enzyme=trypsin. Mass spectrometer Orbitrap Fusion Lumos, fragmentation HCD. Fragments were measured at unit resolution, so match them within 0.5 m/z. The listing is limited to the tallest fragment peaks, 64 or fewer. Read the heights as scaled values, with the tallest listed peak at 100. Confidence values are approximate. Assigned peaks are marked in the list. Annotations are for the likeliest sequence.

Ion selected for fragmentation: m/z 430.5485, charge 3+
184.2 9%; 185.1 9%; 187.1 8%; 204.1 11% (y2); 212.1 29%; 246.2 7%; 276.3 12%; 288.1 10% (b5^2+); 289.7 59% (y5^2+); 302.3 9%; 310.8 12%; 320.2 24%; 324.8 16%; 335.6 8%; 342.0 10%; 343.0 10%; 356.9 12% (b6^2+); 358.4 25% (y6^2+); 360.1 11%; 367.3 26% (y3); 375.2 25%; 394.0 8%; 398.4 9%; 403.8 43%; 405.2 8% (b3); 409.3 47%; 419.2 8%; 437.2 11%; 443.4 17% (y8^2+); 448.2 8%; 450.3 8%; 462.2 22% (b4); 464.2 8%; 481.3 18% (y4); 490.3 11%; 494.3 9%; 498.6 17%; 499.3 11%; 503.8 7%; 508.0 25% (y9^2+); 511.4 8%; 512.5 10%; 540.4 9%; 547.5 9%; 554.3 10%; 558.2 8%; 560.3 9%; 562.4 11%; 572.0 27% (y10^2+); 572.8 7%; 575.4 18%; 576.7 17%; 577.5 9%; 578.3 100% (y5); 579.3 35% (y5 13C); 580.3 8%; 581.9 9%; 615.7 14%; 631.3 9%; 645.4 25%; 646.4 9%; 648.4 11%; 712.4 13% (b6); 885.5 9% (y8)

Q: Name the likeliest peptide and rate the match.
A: M(+15.99)KEGIHPNYGK - 99%